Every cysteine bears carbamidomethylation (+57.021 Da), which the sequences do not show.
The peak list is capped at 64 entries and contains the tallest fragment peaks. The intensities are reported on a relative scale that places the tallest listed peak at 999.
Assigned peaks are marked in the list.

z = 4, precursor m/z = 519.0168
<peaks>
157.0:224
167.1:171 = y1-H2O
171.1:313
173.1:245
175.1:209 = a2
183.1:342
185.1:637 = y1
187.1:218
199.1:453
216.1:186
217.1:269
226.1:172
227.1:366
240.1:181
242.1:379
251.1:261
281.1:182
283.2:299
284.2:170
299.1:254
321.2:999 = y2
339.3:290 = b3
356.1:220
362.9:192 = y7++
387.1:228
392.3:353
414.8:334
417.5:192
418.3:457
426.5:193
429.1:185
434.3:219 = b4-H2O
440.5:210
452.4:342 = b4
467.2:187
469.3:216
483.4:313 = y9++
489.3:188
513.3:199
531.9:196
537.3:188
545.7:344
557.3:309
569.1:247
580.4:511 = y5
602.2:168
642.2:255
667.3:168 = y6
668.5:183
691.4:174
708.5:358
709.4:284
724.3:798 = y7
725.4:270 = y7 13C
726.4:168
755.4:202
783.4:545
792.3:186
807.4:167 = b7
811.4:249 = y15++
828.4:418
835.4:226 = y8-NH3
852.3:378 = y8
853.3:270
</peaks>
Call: SDK[+8.0142]LPEEMGLLQGSSGDK[+8.0142]R[+10.0083] (0.99)
Mods: a heavy SILAC label on K3, a heavy SILAC label on K18 and a heavy SILAC label on R19
Calculated monoisotopic mass: 2072.0418 Da
Intensity explained: 34%
Species: Homo sapiens
Observed mass: 2072.038 Da

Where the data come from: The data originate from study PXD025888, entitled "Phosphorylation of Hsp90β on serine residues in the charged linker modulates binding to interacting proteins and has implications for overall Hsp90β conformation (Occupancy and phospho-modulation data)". Sample origin: Homo sapiens. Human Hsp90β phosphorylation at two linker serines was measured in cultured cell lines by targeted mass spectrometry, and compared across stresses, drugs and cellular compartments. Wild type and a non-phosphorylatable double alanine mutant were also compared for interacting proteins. The mass spectrometer was Orbitrap Fusion. Expect fragment mass errors of up to 0.5 m/z.